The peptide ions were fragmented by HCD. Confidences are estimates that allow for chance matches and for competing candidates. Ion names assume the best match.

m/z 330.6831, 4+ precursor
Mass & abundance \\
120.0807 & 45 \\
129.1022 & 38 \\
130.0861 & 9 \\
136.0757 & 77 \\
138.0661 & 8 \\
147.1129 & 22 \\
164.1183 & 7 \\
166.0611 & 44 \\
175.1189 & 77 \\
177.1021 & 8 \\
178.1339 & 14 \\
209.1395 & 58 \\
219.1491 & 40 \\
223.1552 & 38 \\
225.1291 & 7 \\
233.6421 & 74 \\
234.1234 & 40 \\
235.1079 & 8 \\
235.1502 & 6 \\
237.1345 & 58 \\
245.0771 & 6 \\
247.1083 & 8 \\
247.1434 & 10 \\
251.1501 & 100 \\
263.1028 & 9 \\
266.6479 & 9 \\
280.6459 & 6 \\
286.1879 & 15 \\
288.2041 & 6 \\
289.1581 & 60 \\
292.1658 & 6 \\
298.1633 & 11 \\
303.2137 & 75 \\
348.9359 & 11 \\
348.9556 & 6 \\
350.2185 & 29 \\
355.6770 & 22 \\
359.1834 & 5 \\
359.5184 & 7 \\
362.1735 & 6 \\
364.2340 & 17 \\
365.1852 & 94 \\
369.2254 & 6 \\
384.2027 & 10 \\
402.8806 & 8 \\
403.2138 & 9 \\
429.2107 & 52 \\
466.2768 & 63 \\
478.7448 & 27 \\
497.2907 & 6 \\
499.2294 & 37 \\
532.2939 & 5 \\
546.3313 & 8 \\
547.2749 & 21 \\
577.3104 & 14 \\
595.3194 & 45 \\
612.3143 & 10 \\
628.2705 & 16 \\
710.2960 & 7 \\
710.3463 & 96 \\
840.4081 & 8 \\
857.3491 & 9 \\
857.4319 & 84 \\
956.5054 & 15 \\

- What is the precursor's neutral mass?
  1318.703 Da, i.e. (m/z − 1.00728) × 4.

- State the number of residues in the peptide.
  10 amino acid residues.

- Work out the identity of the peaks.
  120.0807 = imm. F; 136.0757 = imm. Y; 175.1189 = y1+; 209.1395 = internal HV-CO; 219.1491 = internal VF-CO; 223.1552 = internal LH-CO; 225.1291 = y3-NH3++; 233.6421 = y3++; 235.1079 = internal FD-CO; 237.1345 = internal HV; 245.0771 = internal DE; 247.1434 = internal VF; 251.1501 = internal LH; 263.1028 = internal FD; 286.1879 = y2-NH3+; 289.1581 = y4-H2O++; 292.1658 = internal YK; 298.1633 = y4++; 303.2137 = y2+; 350.2185 = internal LHV; 355.6770 = y5++; 362.1735 = internal VFD; 364.2340 = b3+; 365.1852 = y8+++; 384.2027 = internal HVF; 402.8806 = y9+++; 403.2138 = y9+++ 13C; 429.2107 = y6++; 466.2768 = y3+; 478.7448 = y7++; 497.2907 = internal LHVF; 499.2294 = internal HVFD; 547.2749 = y8++; 577.3104 = y4-H2O+; 595.3194 = y4+; 710.3463 = y5+

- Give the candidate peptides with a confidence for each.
  LLHVFDEYKR
Confidence in the match: 99%

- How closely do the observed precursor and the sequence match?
  Calculated m/z: 330.6831; error: -0.1 ppm.